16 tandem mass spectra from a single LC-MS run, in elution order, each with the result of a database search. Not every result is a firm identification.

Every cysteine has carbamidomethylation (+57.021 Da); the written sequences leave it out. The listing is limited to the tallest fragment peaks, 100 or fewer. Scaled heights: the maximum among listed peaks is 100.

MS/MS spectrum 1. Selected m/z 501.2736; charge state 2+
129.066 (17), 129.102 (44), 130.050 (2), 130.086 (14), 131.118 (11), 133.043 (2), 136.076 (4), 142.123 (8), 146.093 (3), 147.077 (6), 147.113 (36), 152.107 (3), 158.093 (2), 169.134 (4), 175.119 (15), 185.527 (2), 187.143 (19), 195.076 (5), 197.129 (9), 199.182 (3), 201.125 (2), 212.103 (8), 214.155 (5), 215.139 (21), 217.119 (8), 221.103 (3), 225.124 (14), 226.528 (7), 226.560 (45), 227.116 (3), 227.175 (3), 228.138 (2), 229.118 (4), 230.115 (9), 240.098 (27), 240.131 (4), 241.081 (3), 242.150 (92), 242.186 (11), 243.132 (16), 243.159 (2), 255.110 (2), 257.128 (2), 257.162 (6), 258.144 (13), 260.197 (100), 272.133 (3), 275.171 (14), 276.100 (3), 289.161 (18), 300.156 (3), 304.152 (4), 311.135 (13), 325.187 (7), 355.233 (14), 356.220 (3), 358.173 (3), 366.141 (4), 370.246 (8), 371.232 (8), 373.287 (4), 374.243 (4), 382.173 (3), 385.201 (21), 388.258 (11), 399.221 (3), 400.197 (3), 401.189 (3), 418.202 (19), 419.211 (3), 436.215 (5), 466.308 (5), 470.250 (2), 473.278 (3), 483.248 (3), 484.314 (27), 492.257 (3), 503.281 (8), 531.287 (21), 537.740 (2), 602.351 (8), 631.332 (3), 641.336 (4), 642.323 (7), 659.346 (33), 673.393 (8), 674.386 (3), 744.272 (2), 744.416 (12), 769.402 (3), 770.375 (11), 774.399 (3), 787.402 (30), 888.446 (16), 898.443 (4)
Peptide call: LTQQIENR
Certainty: 99%
Explained peaks:
175.119 → y1
289.161 → y2
418.202 → y3
531.287 → y4
659.346 → y5
787.402 → y6
888.446 → y7
215.139 → b2
158.093 → y1-NH3
272.133 → y2-NH3
400.197 → y3-H2O
641.336 → y5-H2O
642.323 → y5-NH3
769.402 → y6-H2O
770.375 → y6-NH3
385.201 → y6-H2O²⁺
436.215 → y7-NH3²⁺
197.129 → b2-H2O
325.187 → b3-H2O
187.143 → a2
358.173 → int. TQQ

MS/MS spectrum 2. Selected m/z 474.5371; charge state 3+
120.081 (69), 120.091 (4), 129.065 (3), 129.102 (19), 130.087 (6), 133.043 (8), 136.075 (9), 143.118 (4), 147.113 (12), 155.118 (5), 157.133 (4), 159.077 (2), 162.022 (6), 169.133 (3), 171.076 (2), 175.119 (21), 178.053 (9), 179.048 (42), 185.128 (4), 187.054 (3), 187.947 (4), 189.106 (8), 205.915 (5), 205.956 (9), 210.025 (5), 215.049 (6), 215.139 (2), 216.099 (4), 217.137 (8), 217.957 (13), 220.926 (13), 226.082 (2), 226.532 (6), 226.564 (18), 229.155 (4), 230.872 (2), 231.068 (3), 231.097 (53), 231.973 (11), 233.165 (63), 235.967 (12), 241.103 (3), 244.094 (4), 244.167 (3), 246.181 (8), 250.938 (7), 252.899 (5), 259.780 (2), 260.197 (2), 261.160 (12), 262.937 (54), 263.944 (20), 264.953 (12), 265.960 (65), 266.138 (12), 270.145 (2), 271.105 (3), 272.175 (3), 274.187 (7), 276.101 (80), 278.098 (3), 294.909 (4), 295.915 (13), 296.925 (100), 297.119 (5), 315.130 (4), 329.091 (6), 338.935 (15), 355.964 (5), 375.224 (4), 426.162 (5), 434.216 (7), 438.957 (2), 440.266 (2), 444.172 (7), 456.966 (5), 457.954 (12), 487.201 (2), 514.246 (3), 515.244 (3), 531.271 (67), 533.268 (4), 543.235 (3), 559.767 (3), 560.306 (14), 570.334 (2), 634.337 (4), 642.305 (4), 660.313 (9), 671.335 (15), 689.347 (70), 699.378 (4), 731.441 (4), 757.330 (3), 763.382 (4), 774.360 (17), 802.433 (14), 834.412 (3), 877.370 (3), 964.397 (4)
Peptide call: unassigned

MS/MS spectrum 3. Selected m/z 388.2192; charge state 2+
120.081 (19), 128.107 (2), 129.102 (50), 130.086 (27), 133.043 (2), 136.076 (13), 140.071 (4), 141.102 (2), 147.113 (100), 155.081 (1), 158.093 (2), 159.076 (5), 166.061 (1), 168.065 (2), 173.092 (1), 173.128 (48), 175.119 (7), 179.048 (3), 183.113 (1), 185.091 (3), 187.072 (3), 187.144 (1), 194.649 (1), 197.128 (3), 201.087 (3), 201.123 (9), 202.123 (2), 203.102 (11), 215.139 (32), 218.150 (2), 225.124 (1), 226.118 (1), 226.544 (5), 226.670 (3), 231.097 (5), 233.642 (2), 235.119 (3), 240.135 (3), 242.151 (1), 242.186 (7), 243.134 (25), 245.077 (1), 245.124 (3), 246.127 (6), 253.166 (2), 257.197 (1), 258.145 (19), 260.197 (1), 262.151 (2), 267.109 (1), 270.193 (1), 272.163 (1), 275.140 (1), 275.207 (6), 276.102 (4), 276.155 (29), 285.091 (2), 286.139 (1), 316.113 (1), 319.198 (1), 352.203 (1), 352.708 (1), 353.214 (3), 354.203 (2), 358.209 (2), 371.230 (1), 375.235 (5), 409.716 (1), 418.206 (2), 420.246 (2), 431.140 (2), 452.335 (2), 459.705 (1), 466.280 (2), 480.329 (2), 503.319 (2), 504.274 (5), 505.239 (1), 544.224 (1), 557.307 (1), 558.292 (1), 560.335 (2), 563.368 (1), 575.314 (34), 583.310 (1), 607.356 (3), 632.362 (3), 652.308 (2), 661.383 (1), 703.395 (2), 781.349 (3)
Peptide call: SIAELSR
Certainty: 75%
Competing matches: another sequence or form (25%)
Explained peaks:
175.119 → y1
262.151 → y2
375.235 → y3
504.274 → y4
575.314 → y5
201.123 → b2
272.163 → b3
158.093 → y1-NH3
245.124 → y2-NH3
358.209 → y3-NH3
557.307 → y5-H2O
558.292 → y5-NH3
183.113 → b2-H2O
583.310 → b6-H2O
173.128 → a2

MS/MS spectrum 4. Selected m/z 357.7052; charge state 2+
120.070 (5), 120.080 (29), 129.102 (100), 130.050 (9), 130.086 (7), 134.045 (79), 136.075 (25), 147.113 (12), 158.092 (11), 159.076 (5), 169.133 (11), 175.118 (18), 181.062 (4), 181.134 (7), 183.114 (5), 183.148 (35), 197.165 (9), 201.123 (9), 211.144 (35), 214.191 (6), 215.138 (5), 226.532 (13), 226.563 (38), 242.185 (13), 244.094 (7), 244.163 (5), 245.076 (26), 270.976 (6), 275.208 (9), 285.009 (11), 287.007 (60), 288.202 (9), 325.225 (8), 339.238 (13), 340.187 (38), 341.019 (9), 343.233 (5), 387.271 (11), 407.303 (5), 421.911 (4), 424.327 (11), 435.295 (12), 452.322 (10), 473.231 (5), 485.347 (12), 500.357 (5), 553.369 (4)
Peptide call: no peptide assigned

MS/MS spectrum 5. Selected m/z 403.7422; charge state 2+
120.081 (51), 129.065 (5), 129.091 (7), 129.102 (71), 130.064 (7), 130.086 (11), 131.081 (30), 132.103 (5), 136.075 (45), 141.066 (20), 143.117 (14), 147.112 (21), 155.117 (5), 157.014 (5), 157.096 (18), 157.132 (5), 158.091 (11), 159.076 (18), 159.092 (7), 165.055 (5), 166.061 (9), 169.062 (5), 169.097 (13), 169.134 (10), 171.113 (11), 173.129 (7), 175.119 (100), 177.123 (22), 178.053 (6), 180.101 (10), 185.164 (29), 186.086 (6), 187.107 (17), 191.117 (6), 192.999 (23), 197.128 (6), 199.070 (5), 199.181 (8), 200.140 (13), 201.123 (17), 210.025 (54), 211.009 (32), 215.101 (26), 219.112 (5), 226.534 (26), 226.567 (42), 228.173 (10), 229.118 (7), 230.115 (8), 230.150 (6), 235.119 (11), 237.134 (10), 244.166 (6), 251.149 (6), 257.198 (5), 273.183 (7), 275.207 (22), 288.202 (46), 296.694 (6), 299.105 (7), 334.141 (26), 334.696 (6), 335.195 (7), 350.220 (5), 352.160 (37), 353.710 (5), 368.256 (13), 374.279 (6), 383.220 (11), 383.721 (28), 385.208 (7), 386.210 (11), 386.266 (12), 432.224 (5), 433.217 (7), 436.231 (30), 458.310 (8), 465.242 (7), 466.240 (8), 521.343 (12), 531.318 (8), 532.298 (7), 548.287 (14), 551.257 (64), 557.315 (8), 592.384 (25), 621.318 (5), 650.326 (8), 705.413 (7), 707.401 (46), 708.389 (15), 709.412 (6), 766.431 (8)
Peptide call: VADFVKK
Certainty: 85%
Competing matches: another sequence or form (15%)
Explained peaks:
147.112 → y1
275.207 → y2
374.279 → y3
521.343 → y4
707.401 → y6
171.113 → b2
129.102 → y1-H2O
130.086 → y1-NH3
257.198 → y2-H2O
143.117 → a2
120.081 → imm(F)

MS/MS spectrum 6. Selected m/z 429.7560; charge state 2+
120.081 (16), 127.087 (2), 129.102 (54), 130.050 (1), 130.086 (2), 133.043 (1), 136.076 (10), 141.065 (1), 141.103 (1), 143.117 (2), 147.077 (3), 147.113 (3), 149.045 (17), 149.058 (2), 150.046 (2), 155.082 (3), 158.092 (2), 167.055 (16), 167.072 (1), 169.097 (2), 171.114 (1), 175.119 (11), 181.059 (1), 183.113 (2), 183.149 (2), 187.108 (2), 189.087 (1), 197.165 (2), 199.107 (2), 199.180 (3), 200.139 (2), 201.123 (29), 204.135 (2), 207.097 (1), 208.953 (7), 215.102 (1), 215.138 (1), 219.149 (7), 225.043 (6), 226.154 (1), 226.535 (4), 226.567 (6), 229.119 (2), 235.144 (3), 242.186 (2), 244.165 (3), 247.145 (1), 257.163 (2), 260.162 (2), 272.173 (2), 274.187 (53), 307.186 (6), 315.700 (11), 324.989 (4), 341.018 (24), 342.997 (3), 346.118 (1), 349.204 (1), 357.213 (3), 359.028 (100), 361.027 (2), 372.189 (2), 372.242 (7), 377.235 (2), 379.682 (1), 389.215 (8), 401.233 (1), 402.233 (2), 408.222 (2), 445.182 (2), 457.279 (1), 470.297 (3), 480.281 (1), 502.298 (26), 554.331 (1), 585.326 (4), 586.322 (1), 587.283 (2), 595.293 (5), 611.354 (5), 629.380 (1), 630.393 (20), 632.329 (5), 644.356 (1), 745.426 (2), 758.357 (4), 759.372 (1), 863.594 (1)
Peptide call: DLKLDVR
Certainty: 85%
Competing matches: another sequence or form (15%)
Explained peaks:
175.119 → y1
274.187 → y2
389.215 → y3
502.298 → y4
630.393 → y5
315.700 → y5²⁺
372.242 → y6²⁺
229.119 → b2
357.213 → b3
470.297 → b4
585.326 → b5
158.092 → y1-NH3
257.163 → y2-NH3
372.189 → y3-NH3
307.186 → y5-NH3²⁺
201.123 → a2

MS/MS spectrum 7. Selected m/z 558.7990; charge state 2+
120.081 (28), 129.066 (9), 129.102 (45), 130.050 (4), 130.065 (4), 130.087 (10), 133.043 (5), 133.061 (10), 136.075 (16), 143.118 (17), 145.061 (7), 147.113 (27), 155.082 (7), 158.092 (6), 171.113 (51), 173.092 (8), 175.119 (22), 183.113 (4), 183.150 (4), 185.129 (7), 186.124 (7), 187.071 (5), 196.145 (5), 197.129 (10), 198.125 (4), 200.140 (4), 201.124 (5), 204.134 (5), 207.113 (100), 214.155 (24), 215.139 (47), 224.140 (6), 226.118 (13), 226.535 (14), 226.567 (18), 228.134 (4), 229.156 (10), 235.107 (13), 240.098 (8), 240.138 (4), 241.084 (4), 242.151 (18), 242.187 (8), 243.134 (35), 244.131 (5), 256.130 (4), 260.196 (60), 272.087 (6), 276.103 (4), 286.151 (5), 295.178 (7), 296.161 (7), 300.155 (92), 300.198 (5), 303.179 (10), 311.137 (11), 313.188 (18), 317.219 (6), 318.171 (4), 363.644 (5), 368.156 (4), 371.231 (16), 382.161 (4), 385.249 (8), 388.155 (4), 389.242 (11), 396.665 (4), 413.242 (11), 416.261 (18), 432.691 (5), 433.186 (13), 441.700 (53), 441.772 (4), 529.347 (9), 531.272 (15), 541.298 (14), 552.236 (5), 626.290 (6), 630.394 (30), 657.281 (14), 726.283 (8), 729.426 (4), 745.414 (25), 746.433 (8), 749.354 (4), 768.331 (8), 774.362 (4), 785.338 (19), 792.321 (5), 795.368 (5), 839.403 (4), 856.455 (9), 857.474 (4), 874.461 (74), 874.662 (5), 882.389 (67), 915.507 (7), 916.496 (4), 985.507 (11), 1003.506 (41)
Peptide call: IEEDTLIQR
Certainty: 99%
Explained peaks:
175.119 → y1
303.179 → y2
416.261 → y3
529.347 → y4
630.394 → y5
745.414 → y6
874.461 → y7
1003.506 → y8
243.134 → b2
158.092 → y1-NH3
286.151 → y2-NH3
856.455 → y7-H2O
215.139 → a2

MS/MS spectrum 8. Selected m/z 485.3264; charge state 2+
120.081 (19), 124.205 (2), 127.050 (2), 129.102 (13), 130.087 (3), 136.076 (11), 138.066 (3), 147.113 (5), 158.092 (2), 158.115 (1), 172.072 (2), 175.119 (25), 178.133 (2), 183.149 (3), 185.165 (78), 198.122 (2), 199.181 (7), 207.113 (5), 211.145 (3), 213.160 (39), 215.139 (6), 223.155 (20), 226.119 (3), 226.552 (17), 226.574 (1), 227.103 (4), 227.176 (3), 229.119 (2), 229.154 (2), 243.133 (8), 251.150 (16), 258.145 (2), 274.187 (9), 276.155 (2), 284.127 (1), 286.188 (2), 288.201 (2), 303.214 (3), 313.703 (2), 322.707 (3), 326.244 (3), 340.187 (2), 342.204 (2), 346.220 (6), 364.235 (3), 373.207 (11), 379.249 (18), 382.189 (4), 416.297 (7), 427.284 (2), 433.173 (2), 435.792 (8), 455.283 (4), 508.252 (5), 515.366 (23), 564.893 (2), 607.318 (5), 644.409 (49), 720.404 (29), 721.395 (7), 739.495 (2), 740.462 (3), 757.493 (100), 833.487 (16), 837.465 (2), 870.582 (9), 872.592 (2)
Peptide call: LVIELVRK
Certainty: 65%
Competing matches: VLIELVRK (5%); another sequence or form (30%)
These differ by one swap of neighbours.
Explained peaks (best match):
147.113 → y1
303.214 → y2
515.366 → y4
644.409 → y5
322.707 → y5²⁺
757.493 → y6
379.249 → y6²⁺
213.160 → b2
326.244 → b3
455.283 → b4
129.102 → y1-H2O
130.087 → y1-NH3
286.188 → y2-NH3
313.703 → y5-H2O²⁺
740.462 → y6-NH3
185.165 → a2
215.139 → int. IE-CO
243.133 → int. IE
342.204 → int. VIE

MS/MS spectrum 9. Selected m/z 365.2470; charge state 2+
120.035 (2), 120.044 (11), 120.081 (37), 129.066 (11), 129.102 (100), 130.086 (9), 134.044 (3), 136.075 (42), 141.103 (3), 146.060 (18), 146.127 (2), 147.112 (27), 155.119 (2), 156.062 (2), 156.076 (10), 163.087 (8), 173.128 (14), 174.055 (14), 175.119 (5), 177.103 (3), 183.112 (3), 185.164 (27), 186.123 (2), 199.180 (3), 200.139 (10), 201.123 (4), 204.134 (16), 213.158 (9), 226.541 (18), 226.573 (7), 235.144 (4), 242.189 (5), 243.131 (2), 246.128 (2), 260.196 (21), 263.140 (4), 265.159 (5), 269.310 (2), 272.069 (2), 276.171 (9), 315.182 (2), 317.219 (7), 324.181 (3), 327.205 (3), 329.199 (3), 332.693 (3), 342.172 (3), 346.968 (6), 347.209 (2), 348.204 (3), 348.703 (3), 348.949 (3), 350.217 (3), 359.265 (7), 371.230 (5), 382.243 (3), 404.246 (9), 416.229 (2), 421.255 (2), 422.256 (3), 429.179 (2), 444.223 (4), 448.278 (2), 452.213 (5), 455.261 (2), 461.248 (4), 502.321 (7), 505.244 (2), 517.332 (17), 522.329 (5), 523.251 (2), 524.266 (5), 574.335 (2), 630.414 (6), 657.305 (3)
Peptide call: VLLSIGK
Certainty: 95%
Explained peaks:
147.112 → y1
204.134 → y2
317.219 → y3
404.246 → y4
517.332 → y5
630.414 → y6
213.158 → b2
129.102 → y1-H2O
130.086 → y1-NH3
186.123 → y2-H2O
185.164 → a2
371.230 → int. LSIG

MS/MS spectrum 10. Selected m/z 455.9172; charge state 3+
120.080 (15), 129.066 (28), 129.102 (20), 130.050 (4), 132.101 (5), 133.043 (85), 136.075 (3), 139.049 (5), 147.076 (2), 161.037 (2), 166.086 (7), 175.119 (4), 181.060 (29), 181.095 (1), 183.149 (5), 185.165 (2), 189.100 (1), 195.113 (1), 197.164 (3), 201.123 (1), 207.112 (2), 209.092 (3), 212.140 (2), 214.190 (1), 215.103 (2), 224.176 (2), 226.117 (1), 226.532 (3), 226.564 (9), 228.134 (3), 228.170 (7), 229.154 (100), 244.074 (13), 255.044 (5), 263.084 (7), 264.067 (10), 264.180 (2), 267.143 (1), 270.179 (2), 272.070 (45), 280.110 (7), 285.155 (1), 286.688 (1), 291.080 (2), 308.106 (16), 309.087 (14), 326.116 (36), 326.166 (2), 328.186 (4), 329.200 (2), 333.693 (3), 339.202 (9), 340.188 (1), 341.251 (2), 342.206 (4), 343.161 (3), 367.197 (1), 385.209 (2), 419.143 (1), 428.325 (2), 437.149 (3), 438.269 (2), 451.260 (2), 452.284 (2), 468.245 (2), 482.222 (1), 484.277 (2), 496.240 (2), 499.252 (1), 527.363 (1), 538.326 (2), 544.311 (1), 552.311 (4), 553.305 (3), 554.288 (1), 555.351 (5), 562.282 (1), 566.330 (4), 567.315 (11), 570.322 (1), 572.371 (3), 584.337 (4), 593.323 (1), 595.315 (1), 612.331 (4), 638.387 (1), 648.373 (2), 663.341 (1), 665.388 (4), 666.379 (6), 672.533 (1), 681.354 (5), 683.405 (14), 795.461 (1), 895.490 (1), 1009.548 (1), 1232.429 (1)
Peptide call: IDKNTLETYLR
Certainty: 80%
Competing matches: another sequence or form (20%)
Explained peaks:
175.119 → y1
451.260 → y3
552.311 → y4
681.354 → y5
895.490 → y7
1009.548 → y8
663.341 → y5-H2O
339.202 → b3-H2O
340.188 → b3-NH3
554.288 → b5-H2O
201.123 → a2
136.075 → imm(Y)

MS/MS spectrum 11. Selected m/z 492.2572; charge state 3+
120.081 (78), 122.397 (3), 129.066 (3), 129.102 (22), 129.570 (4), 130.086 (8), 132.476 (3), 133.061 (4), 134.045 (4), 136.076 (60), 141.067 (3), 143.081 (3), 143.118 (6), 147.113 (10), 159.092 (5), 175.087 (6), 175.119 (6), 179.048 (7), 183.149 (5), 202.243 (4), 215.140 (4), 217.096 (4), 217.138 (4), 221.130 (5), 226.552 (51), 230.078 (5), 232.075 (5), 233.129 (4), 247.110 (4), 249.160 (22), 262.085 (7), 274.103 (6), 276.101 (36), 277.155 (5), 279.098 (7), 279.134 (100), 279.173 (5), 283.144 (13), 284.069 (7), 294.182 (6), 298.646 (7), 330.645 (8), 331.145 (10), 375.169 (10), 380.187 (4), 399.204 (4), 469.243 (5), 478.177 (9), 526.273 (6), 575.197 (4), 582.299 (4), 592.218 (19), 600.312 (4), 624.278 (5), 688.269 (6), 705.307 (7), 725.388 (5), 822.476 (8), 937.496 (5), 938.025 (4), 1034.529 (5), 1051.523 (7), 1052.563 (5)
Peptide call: LYFNDGTIKEFK
Certainty: 80%
Competing matches: another sequence or form (20%)
Explained peaks:
147.113 → y1
294.182 → y2
822.476 → y7
937.496 → y8
1051.523 → y9
526.273 → y9²⁺
277.155 → b2
129.102 → y1-H2O
130.086 → y1-NH3
1034.529 → b9-H2O
582.299 → b10-H2O²⁺
249.160 → a2
274.103 → int. DGT
120.081 → imm(F)
136.076 → imm(Y)

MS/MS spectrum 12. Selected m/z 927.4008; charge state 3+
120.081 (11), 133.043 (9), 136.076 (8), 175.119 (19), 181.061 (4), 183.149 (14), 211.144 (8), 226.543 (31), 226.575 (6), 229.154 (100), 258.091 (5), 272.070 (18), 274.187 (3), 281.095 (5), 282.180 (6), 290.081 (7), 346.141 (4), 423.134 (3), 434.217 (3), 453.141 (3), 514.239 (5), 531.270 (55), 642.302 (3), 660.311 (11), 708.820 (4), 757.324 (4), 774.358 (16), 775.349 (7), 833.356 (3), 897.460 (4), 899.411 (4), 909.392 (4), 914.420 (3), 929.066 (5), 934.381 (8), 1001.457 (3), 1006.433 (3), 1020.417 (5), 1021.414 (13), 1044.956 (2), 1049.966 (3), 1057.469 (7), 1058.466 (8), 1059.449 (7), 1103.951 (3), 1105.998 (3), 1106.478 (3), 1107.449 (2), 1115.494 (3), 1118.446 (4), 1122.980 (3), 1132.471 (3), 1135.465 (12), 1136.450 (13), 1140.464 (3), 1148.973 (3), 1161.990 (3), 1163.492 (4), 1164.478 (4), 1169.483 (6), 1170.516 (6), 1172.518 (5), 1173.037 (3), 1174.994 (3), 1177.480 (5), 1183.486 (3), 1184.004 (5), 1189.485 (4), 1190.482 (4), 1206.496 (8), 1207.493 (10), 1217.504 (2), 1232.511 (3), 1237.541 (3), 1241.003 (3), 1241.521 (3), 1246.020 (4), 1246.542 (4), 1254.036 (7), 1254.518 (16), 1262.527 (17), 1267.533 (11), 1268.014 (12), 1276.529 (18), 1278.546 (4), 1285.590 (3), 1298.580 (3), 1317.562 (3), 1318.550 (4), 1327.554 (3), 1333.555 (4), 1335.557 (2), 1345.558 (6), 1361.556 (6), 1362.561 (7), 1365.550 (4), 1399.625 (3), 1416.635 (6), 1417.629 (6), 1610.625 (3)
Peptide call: unassigned

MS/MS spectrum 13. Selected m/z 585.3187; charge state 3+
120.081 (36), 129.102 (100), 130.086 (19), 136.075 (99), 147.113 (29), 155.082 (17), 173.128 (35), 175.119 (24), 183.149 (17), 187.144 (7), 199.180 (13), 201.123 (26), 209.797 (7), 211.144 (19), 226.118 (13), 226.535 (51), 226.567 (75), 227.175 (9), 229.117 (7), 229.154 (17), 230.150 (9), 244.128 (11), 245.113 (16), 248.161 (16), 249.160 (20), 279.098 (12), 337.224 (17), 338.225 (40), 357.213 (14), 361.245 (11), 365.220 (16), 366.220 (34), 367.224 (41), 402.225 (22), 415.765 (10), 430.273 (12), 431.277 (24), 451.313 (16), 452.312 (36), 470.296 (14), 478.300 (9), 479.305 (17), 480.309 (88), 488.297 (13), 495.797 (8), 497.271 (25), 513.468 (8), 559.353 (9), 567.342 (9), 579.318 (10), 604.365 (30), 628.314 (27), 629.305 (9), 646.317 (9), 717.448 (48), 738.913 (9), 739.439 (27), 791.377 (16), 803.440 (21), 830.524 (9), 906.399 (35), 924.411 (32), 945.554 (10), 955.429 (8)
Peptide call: EGTKVMYDILDKITK
Certainty: 50%
Competing matches: EGTKVMYDLLDKITK (50%)
The I/L forms fit the peaks equally well.
Explained peaks (best match):
147.113 → y1
248.161 → y2
361.245 → y3
604.365 → y5
717.448 → y6
830.524 → y7
415.765 → y7²⁺
945.554 → y8
646.317 → b6
924.411 → b8
129.102 → y1-H2O
130.086 → y1-NH3
230.150 → y2-H2O
497.271 → b5-H2O
628.314 → b6-H2O
629.305 → b6-NH3
791.377 → b7-H2O
906.399 → b8-H2O
579.318 → prec-H2O³⁺
357.213 → int. LDK
470.296 → int. ILDK
136.075 → imm(Y)

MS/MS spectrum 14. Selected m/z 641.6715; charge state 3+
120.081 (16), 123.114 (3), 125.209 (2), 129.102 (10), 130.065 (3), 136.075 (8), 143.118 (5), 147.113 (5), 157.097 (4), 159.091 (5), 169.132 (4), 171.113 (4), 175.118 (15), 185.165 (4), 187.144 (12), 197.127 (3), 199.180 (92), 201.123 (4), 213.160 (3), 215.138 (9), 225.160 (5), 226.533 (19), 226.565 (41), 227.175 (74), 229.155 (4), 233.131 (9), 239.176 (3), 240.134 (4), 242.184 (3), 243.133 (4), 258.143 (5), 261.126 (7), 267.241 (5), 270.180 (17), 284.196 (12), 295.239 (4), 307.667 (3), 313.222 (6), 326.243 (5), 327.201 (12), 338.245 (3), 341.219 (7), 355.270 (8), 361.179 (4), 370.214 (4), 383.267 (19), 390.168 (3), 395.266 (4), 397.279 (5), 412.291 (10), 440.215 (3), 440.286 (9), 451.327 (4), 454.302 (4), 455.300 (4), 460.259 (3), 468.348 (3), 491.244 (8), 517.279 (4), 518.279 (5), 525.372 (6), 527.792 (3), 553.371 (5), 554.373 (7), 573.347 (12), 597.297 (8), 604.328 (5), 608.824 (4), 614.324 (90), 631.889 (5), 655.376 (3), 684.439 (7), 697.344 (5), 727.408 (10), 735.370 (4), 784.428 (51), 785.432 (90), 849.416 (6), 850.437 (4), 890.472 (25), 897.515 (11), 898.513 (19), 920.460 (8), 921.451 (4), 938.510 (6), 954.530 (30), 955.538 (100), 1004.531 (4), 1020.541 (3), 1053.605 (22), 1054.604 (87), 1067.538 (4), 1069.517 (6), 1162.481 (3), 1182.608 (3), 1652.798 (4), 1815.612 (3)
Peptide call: RVFGITTDIANMITDQK
Certainty: 90%
Explained peaks:
147.113 → y1
491.244 → y4
604.328 → y5
735.370 → y6
849.416 → y7
920.460 → y8
517.279 → y9²⁺
460.259 → b4
573.347 → b5
890.472 → b8
129.102 → y1-H2O
258.143 → y2-NH3
120.081 → b2-NH3²⁺
Further peaks fit a co-eluting peptide: LIVGLGIPGVGER, charge 2, m/z 640.39; its peaks: y1 175.118, b2 227.175, b3 326.243, b4 383.267, b6 553.371, y6 614.324, y7 727.408, y8 784.428, y9 897.515, y10 954.530, y11 1053.605

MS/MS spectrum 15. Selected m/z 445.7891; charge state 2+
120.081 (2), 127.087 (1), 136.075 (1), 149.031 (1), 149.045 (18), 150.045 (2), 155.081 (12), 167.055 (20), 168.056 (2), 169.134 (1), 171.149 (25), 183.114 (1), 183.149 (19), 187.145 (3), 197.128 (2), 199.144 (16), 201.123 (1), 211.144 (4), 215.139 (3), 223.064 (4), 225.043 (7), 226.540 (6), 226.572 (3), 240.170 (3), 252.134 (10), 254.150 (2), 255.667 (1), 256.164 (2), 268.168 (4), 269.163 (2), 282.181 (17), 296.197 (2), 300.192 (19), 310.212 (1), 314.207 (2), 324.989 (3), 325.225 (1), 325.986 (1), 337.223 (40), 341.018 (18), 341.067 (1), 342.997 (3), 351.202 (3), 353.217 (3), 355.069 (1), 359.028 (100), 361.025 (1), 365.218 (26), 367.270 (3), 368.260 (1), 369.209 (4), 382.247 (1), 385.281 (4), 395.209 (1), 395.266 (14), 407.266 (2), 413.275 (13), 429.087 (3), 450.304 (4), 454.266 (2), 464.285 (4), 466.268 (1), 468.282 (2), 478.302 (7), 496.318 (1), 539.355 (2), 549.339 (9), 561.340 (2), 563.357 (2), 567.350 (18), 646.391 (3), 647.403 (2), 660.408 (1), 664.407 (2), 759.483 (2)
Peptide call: no peptide assigned

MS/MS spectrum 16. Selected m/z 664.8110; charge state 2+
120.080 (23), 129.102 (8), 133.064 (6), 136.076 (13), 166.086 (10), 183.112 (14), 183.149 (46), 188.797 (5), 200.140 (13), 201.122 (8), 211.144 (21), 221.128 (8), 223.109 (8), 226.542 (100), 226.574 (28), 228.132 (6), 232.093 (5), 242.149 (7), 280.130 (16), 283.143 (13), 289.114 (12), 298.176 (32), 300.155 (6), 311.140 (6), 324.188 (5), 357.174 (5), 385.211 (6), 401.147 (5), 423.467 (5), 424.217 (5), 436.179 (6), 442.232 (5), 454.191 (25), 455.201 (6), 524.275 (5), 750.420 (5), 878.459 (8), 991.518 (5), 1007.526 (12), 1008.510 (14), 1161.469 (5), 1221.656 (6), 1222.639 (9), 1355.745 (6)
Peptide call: unassigned

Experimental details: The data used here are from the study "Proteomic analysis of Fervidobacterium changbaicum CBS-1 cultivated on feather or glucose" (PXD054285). Taxon: Fervidobacterium changbaicum. Recorded for this sample: strain: CBS-1; genome: CP026721. Digestion: trypsin. Instrument: Orbitrap Exploris 480.